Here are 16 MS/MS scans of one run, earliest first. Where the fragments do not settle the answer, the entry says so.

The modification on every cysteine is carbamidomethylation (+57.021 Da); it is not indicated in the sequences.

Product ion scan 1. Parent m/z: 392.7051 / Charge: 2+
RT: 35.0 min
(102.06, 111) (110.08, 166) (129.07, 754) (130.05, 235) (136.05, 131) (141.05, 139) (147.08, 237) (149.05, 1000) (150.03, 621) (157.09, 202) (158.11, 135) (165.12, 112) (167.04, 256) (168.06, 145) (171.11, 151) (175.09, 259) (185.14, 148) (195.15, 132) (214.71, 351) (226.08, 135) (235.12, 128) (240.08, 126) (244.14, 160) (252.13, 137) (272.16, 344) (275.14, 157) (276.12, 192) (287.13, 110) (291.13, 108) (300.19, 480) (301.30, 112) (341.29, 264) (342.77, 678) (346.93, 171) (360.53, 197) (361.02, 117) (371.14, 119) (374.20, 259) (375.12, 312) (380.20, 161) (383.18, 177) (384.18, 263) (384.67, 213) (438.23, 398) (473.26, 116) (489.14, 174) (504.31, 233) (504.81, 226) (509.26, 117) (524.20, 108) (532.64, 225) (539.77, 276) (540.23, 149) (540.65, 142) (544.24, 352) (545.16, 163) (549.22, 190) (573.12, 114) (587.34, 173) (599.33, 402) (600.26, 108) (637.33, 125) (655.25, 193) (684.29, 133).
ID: M[Oxidation]QAPPPK, probable
Mods: oxidation on M1
Theoretical neutral mass: 783.3949 Da
Protein: Protein PRRC2A (Prrc2a, Q7TSC1)
Observed mass: 783.396 Da
Fragment annotation:
y1-18	129.07
y4	438.23
y3	341.29
y1	147.08
b2	276.12
b3	346.93
y2	244.14
y6	637.33
y5	509.26
b5-17	524.20

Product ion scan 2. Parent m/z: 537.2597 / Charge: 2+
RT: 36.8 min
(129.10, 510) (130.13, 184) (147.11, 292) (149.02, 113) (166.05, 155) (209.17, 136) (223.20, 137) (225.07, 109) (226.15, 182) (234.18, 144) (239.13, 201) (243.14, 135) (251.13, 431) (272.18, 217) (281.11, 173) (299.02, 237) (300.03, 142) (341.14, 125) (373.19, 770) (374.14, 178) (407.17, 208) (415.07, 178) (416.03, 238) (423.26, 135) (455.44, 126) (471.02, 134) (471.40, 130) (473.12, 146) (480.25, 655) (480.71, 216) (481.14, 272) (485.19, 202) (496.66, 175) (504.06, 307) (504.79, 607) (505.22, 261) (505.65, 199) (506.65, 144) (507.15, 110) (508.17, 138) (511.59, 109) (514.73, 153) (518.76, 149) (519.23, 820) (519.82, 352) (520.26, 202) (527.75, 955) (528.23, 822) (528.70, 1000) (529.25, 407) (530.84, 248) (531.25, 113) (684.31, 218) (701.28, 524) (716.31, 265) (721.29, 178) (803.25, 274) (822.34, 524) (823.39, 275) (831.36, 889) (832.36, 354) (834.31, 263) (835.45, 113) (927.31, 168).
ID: NKDVEDPEK, secure
Mods: none
Theoretical neutral mass: 1072.5037 Da
Protein: Electron transfer flavoprotein regulatory factor 1 (Etfrf1, Q91V16)
Observed mass: 1072.505 Da
Fragment annotation:
prec-18^2	528.70
y7	831.36
y3	373.19
y8^2	480.25
b6	701.28
y1-18	129.10
y7 M+1	832.36
y1	147.11
y6	716.31
b6-17	684.31
b2-17	226.15
y3 M+1	374.14
b8	927.31
b2	243.14
b3-17	341.14
b2-18	225.07

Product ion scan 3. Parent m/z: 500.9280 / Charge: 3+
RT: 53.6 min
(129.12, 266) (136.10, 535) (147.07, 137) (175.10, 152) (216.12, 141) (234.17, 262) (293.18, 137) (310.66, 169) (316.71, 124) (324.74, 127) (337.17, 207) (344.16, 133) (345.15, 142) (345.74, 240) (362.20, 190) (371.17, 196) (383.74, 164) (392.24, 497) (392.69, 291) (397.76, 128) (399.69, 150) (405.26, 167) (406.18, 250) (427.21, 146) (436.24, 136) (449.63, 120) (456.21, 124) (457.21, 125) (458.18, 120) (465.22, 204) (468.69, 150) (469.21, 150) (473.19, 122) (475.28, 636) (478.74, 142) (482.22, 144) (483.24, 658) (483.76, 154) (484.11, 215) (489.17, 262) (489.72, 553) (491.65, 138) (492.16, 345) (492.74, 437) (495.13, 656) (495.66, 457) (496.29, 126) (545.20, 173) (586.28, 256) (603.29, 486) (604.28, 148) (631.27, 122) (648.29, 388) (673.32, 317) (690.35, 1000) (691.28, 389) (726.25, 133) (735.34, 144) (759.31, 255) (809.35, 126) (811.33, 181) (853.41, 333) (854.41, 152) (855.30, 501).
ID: KKDFEYSQLQSK, secure
Mods: none
Theoretical neutral mass: 1499.7620 Da
Protein: Myosin-3 (Myh3, P13541)
Observed mass: 1499.762 Da
Fragment annotation:
y6	690.35
prec-18^3	495.13
y4	475.28
Y immonium	136.10
y5	603.29
y6 M+1	691.28
b5	648.29
y8^2	492.16
y7	853.41
y1-18 or b2^2	129.12
y2	234.17
y5-17	586.28
b6^2	406.18
y6^2	345.74
y3	362.20
b6	811.33
y7 M+1	854.41
y5 M+1	604.28
y7^2	427.21
y3-17	345.15
y2-18	216.12
y1	147.07
a3 or y3-18	344.16
b5^2	324.74
y4-18	457.21
b5-17	631.27
b7^2	449.63

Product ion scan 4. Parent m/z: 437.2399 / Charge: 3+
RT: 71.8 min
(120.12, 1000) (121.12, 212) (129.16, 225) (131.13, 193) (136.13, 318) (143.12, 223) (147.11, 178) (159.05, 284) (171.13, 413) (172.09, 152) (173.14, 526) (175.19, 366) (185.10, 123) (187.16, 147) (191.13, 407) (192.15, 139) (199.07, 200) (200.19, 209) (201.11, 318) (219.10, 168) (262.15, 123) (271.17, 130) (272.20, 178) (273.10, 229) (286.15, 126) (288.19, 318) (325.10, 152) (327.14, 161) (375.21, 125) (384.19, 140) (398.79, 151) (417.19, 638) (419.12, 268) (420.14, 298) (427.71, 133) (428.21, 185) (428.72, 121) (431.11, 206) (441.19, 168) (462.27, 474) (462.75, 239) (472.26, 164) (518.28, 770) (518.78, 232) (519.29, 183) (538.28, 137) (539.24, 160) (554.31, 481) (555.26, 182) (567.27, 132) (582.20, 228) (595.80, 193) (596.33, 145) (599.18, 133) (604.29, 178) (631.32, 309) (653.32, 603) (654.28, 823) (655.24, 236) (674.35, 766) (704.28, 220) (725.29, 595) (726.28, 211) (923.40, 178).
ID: TGNLGNVVHIER picked at isotope +1, probable; TVAVGDIVWGHR, outside chance
Mods: none
Theoretical neutral mass: 1307.6946 Da
Observed mass: 1308.698 Da (M+1 peak)
Fragment annotation, taking the likeliest candidate:
y3	417.19
y5	653.32
y4	554.31
y8^2	462.27
y1	175.19
b2	159.05
y9^2	518.78
b3	273.10
prec-18^3	431.11
a2	131.13
y4 M+1	555.26
y8	923.40
y11^2	604.29
y5^2	327.14
b6-18	539.24
y2-18	286.15

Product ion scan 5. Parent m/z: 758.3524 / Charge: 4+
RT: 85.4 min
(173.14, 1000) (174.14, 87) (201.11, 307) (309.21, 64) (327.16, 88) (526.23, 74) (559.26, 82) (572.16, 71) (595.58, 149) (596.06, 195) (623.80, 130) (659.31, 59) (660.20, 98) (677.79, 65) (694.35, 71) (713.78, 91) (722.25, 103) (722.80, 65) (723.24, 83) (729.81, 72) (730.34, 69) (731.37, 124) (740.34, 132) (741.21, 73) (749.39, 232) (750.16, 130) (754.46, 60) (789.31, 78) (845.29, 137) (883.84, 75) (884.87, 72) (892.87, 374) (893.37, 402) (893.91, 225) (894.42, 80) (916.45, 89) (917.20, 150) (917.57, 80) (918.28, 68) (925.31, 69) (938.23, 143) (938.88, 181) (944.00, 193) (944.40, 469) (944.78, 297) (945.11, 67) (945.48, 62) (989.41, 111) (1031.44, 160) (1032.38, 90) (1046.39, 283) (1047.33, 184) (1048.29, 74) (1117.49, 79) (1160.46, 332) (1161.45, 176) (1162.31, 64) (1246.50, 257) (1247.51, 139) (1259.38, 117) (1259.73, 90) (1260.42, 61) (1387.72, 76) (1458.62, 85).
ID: TVGTDRETEQEPTQAQVEDADAFEHVK, secure
Mods: none
Theoretical neutral mass: 3029.3850 Da
Protein: Midasin (Mdn1, A2ANY6)
Observed mass: 3029.380 Da
Fragment annotation:
a2	173.14
y25^3	944.40
y16^2	893.37
y10	1160.46
b2	201.11
b11	1246.50
y10 M+1	1161.45
y9	1031.44
y16^3	595.58
b11 M+1	1247.51
y7	845.29
b11^2	623.80
a7	731.37
b9	989.41
b13-18^2	713.78
y9 M+1	1032.38
y11 or b23^2	1259.73
y8	916.45
y13	1458.62
b10^2	559.26
b10	1117.49
y16-18^2	883.84
y13^2	729.81
y12^2	694.35
y24^3	925.31
y6	730.34
b13^2	722.80
y5	659.31

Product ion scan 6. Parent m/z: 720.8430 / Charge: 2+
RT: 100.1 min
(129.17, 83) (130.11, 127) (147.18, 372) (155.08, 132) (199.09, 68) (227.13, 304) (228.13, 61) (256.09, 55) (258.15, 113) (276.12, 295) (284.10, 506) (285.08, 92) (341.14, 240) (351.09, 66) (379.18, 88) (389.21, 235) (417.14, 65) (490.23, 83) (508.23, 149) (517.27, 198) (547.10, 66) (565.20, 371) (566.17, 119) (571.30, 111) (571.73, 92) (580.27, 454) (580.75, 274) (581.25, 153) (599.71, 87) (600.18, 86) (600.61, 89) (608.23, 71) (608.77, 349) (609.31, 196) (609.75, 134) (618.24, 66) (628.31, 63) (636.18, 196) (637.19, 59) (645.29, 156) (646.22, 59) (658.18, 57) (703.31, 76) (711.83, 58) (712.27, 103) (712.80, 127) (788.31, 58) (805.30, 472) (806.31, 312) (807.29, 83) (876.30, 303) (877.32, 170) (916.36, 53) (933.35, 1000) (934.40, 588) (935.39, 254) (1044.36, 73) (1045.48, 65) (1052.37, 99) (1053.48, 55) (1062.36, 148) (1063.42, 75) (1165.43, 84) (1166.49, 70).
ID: [Gln->pyro-Glu]-QLGPEGACQQLEK, secure
Mods: cyclisation to pyroglutamate on the N-terminus
Theoretical neutral mass: 1439.6715 Da
Observed mass: 1439.671 Da
Fragment annotation:
y8	933.35
y8 M+1	934.40
y6	805.30
y10^2	580.27
y1	147.18
b6	565.20
y11^2	608.77
y6 M+1	806.31
y7	876.30
y2	276.12
y3	389.21
y4	517.27
b7	636.18
y7 M+1	877.32
y5	645.29
b5	508.23
y9	1062.36
b6 M+1	566.17
y2-18	258.15
y10-18^2	571.30
b10	1052.37
b4	379.18
y11-18^2	599.71
b11	1165.43
b5-18	490.23
y9 M+1	1063.42
y9-18	1044.36
a7	608.23
b11 M+1	1166.49
b6-18	547.10
a4	351.09
b7-18	618.24
y5-17	628.31
b7 M+1	637.19
y5 M+1	646.22
y6-17	788.31
prec-18^2	711.83
b10 M+1	1053.48
y8-17	916.36

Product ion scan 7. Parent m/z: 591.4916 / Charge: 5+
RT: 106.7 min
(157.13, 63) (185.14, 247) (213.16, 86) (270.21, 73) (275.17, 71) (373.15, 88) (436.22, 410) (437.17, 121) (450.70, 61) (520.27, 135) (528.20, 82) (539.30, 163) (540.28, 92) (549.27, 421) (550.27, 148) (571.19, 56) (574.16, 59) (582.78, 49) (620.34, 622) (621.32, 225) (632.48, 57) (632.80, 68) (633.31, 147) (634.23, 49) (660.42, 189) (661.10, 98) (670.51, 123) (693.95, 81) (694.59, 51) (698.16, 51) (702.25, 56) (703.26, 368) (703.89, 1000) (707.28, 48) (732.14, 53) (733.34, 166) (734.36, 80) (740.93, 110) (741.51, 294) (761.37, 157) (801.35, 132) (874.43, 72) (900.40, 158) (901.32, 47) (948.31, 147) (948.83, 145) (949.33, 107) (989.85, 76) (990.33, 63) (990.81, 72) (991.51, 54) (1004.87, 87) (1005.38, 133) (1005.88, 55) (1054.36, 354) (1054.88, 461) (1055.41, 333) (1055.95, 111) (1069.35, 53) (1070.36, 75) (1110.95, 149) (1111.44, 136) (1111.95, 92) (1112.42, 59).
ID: VIAQYHAVM[Oxidation]NDHHTSEEELLAIFNR, probable
Mods: oxidation on M9
Theoretical neutral mass: 2952.4188 Da
Protein: Cell growth-regulating nucleolar protein (Lyar, Q08288)
Observed mass: 2952.422 Da
Fragment annotation:
y5	620.34
b18^2	1054.88
y4	549.27
y3	436.22
b18^3	703.26
a2	185.14
y5 M+1	621.32
b17^3	660.42
y6	733.34
b19^2	1110.95
y4 M+1	550.27
y13^3	520.27
y3 M+1	437.17
y11^2	661.10
b2	213.16
y6 M+1	734.36
b17^2	989.85
y4^2	275.17
y1-18	157.13
b12^2	698.16

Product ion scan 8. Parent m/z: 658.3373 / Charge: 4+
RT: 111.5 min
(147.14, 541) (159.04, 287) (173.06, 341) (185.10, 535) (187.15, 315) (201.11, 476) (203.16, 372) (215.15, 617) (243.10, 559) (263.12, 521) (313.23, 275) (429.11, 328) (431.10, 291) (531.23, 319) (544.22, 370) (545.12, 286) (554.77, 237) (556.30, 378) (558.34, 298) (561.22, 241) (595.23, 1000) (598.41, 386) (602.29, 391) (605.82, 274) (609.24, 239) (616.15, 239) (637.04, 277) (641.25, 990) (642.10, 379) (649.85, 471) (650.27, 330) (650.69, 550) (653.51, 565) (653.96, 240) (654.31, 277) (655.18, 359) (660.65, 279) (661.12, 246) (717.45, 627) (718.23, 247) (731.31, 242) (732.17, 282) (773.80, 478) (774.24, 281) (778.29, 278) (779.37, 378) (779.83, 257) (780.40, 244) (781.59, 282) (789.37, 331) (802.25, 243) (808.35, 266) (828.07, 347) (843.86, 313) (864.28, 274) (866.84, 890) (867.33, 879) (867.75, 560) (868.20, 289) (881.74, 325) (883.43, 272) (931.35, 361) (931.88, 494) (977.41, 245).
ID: GAQGSPGPMGHAGAPGLAGPIGHPGSPGLK, uncertain
Observed mass: 2629.320 Da
Fragment annotation:
y1	147.14
y7	655.18
y6	558.34
y3^2	159.04
y22^3	660.65
b11	977.41
prec-18^4	653.96

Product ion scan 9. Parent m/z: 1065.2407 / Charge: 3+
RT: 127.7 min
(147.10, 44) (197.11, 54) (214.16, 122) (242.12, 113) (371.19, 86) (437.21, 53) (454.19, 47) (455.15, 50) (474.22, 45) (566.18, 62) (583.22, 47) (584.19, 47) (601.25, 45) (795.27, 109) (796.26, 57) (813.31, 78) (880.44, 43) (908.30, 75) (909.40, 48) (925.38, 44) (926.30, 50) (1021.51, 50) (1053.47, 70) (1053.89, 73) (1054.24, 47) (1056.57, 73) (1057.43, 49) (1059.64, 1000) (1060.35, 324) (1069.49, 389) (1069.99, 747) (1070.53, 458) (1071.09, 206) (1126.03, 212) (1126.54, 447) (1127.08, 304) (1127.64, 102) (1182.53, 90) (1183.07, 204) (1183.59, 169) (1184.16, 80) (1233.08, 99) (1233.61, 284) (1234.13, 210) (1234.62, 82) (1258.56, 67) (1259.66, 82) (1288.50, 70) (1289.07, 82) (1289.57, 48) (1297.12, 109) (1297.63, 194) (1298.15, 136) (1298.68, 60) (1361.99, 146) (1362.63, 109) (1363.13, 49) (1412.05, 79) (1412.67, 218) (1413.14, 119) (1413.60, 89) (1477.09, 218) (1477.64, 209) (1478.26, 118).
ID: QLETEQTILPSLRPTIDINVNSQEEVVK, probable
Mods: none
Theoretical neutral mass: 3192.6878 Da
Protein: Band 4.1-like protein 5 (Epb41l5, Q8BGS1)
Observed mass: 3192.700 Da
Fragment annotation:
prec-18^3	1059.64
y19^2	1069.99
y20^2	1126.54
y22^2	1233.61
y25^2	1412.67
y26^2	1477.09
y21^2	1183.07
y23^2	1297.63
y24^2	1361.99
a2	214.16
b2	242.12
b3	371.19
b7-17	813.31
y24^3	908.30
b9	1056.57
y11	1258.56
b8-17	926.30
y18^2	1021.51
b4-17	455.15
b9 M+1	1057.43
b4-18	454.19
b5-18	583.22
b5	601.25
y4	474.22
b8-18	925.38
y1	147.10

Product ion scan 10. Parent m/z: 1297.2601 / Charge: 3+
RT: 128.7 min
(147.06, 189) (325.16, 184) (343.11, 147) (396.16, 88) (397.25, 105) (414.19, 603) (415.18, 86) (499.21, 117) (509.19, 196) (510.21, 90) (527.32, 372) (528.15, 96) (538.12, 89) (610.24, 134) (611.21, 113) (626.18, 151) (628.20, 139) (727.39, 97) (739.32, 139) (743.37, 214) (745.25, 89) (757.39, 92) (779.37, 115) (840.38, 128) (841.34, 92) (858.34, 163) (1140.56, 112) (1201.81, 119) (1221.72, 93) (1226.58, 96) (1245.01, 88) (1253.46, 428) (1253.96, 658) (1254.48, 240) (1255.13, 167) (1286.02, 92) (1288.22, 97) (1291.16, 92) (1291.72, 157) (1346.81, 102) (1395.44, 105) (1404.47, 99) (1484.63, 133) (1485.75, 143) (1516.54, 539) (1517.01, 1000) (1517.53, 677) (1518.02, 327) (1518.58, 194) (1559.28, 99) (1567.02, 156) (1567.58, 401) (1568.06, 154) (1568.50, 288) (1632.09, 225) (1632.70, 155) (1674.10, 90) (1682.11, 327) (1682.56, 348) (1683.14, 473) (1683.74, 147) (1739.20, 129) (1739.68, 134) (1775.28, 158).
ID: LTQAITETPENSVPEAEVEDDEGWM[Oxidation]SHVLQFEDK, probable
Mods: oxidation on M25
Theoretical neutral mass: 3888.7524 Da
Protein: Spliceosome-associated protein CWC27 homolog (Cwc27, Q3TKY6)
Observed mass: 3888.758 Da
Fragment annotation:
y26^2	1517.01
y21^2	1253.96
b4	414.19
y27^2	1567.58
b5	527.32
y29^2	1682.56
y28^2	1632.09
b5-18	509.19
y1	147.06
b3-18	325.16
b8	858.34
b3	343.11
b6	628.20
b7-18	739.32
b6-18	610.24
y30^2	1739.20
b8-18	840.38
y6	779.37
y19^2	1140.56
b4-17	397.25
y23^2	1346.81
b5 M+1	528.15
b7	757.39
y4	538.12
y21-17^2 or y21-18^2	1245.01
b4-18	396.16
b4 M+1	415.18

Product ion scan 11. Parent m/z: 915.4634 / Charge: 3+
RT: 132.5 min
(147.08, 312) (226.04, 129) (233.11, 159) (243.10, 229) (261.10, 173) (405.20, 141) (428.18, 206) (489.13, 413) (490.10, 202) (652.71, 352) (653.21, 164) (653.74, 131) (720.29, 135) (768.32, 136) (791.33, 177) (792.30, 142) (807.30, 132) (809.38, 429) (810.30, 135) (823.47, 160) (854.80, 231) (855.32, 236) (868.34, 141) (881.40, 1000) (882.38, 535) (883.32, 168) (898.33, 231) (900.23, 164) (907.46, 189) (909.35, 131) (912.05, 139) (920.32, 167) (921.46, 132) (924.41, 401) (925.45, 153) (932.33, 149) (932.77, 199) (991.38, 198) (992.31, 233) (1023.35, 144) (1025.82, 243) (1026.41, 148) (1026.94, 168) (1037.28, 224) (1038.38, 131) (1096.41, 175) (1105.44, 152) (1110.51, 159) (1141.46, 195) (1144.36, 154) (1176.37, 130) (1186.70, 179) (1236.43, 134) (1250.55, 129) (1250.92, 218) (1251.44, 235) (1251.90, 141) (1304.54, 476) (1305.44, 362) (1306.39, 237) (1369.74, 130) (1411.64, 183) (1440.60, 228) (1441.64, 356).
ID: HLLSLM[Oxidation]GIPYLDAPSEAEASCAALAK, probable
Mods: oxidation on M6
Theoretical neutral mass: 2743.3561 Da
Protein: Flap endonuclease 1 (Fen1, P39749)
Observed mass: 2743.368 Da
Fragment annotation:
b8	881.40
b8 M+1	882.38
y13	1304.54
y13 M+1	1305.44
y13^2	652.71
y1	147.08
b13	1440.60
y18^2	932.77
y10	991.38
b10	1141.46
y8	791.33
y9	920.32
b2-18	233.11
b16-18^2	868.34
b7	768.32
y7	720.29
prec-18^3	909.35
b12	1369.74
b4^2	226.04

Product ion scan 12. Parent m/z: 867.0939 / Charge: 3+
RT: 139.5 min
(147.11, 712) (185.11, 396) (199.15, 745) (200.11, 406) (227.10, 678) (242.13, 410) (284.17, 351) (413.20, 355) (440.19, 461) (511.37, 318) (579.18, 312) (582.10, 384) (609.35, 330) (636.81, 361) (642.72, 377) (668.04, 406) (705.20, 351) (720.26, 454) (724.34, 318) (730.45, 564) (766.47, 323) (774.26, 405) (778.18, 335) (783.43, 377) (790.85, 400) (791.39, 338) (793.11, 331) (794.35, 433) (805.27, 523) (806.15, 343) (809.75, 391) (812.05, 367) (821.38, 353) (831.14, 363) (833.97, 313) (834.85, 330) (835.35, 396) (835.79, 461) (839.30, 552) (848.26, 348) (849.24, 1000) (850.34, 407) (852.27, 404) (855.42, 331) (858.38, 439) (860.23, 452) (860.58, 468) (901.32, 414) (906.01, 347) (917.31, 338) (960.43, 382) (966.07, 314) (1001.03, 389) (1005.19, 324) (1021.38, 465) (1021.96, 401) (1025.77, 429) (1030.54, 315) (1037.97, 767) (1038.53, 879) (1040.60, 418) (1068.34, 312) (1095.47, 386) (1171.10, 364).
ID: ALVAPASALAPGGNSGNSM[Oxidation]YDFFLGR, probable
Mods: oxidation on M19
Theoretical neutral mass: 2598.2537 Da
Protein: Delta(14)-sterol reductase TM7SF2 (Tm7sf2, Q71KT5)
Observed mass: 2598.260 Da
Fragment annotation:
b9	794.35
b16^2	668.04
y14^2	790.85
b2	185.11
y18^2	960.43
b3	284.17
y7	917.31

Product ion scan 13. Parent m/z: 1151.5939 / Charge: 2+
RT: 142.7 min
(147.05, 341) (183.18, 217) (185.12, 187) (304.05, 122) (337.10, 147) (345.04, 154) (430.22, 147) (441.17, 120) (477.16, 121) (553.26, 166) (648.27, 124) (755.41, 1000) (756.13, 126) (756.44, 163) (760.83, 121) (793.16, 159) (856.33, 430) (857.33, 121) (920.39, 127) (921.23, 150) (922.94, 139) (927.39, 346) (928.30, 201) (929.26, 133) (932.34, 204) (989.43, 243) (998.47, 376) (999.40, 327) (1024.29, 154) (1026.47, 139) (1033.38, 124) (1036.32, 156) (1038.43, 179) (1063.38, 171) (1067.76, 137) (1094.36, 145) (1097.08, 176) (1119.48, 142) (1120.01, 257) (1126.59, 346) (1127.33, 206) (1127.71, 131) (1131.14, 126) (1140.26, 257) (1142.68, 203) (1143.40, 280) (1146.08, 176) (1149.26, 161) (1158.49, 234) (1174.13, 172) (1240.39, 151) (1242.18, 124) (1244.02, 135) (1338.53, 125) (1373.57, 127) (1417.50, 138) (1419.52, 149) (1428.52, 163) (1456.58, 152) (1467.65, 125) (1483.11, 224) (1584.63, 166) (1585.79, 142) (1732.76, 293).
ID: GLTWLM[Oxidation]EDTLQAATPLQIER, probable
Mods: oxidation on M6
Theoretical neutral mass: 2301.1675 Da
Protein: 1-phosphatidylinositol 4,5-bisphosphate phosphodiesterase gamma-1 (Plcg1, Q62077)
Observed mass: 2301.173 Da
Fragment annotation:
y6	755.41
y7	856.33
y9	998.47
y10	1126.59
y8	927.39
b10-18	1158.49
prec-18^2	1142.68
y8 M+1	928.30
b9	1063.38
b5-18	553.26
y14	1584.63
b13-18	1428.52
y14^2	793.16
a4	430.22
y14 M+1	1585.79
y16^2	922.94
y2	304.05
y7 M+1	857.33

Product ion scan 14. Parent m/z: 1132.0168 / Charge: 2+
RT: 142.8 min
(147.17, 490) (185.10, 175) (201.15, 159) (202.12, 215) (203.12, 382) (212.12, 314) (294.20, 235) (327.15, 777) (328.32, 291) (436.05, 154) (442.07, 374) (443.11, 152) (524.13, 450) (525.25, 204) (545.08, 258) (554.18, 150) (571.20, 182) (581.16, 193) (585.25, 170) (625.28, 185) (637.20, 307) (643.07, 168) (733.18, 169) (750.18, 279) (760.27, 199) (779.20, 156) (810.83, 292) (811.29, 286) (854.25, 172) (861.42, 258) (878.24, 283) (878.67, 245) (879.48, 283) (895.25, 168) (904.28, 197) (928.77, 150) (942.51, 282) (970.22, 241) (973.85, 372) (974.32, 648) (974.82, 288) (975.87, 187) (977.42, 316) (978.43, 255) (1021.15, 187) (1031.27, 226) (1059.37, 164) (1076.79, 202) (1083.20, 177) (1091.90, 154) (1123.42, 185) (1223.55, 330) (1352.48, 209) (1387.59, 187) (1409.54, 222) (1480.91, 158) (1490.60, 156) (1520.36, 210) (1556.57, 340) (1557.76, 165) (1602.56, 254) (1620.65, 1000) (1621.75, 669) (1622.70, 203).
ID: NSDPNDPNGEM[Oxidation]VVQLLDDFK, secure
Mods: oxidation on M11
Theoretical neutral mass: 2262.0110 Da
Protein: SRSF protein kinase 1 (Srpk1, O70551)
Observed mass: 2262.019 Da
Fragment annotation:
y14	1620.65
y14 M+1	1621.75
y17^2	974.32
y1	147.17
y4	524.13
y10	1223.55
y8	977.42
y5	637.20
y14^2	810.83
y7	878.24
y6	750.18
y7-17	861.42
y2	294.20
y18^2	1031.27
y12	1409.54
b2	202.12
y11	1352.48
y4 M+1	525.25
b8	854.25
y6-17	733.18
b6	643.07

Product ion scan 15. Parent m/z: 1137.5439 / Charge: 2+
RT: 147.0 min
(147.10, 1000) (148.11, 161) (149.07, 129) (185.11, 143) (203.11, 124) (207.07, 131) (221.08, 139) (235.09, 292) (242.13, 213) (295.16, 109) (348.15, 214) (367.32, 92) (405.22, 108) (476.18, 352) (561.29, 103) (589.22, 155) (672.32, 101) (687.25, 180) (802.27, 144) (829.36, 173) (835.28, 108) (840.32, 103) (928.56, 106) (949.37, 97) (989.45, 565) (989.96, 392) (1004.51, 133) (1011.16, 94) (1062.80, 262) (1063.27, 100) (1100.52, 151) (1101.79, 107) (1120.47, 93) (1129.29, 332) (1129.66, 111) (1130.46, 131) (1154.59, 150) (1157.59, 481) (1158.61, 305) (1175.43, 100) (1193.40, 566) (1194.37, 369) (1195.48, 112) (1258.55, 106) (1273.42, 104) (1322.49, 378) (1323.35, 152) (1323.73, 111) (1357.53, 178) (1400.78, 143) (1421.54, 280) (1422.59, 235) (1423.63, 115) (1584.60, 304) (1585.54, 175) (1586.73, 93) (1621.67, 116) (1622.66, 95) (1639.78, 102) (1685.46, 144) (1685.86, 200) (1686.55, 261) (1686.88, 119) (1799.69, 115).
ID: AYIQITYVEPFFDTYEM[Oxidation]K, probable
Mods: oxidation on M17
Theoretical neutral mass: 2273.0602 Da
Protein: Dedicator of cytokinesis protein 7 (Dock7, Q8R1A4)
Observed mass: 2273.073 Da
Fragment annotation:
y1	147.10
y9	1193.40
y10	1322.49
y9 M+1	1194.37
b4	476.18
prec-17^2	1129.29
y12	1584.60
b2	235.09
y11	1421.54
y11 M+1	1422.59
b3	348.15
y5	687.25
y12 M+1	1585.54
b5	589.22
y10 M+1	1323.35
y6	802.27
a2	207.07
b7-18	835.28
a5	561.29
b6-18	672.32
y9-18	1175.43
y7	949.37

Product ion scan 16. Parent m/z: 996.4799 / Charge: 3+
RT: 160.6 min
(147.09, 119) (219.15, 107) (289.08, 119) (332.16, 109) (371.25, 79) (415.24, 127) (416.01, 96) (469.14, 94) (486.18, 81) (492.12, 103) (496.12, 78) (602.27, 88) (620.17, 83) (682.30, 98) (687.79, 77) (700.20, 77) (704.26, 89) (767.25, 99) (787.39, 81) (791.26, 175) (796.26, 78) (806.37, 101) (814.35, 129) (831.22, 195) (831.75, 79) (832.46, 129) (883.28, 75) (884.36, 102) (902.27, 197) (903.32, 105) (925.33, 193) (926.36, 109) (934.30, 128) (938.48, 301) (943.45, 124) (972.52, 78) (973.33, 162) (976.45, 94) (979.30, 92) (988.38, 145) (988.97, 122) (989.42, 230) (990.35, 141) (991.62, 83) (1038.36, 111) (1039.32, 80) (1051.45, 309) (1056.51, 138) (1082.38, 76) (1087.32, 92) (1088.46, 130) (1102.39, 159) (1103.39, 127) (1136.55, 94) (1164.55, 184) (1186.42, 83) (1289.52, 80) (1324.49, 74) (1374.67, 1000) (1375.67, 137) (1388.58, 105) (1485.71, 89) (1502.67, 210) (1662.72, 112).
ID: LVDSVSVNPSETCVIADVLSASQM[Oxidation]FM[Oxidation]R, probable
Mods: oxidation on M24 and oxidation on M26
Theoretical neutral mass: 2986.4086 Da
Protein: E3 ubiquitin-protein ligase RNF213 (Rnf213, E9Q555)
Observed mass: 2986.418 Da
Fragment annotation:
y8	989.42
y7	902.27
y6	831.22
y9	1102.39
y8 M+1	990.35
b8	814.35
b4	415.24
y9 M+1	1103.39
b18^2	943.45
y7 M+1	903.32
b13	1388.58
y7-18	884.36
b7-18	682.30
y3	469.14
y19^2	1087.32
b23^2	1186.42
a5	486.18
b5-18	496.12
b8-18	796.26
b7	700.20
b25-18^2	1324.49

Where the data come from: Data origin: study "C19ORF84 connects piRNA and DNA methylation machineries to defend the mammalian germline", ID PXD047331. This sample is of Mus musculus origin. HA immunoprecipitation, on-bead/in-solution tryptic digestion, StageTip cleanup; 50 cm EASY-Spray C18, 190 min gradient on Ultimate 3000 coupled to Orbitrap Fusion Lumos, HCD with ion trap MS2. The proteins had been digested by trypsin. The peptide ions were fragmented by HCD; the mass spectrometer was Orbitrap Fusion Lumos. Fragments were measured at unit resolution, so match them within 0.5 m/z.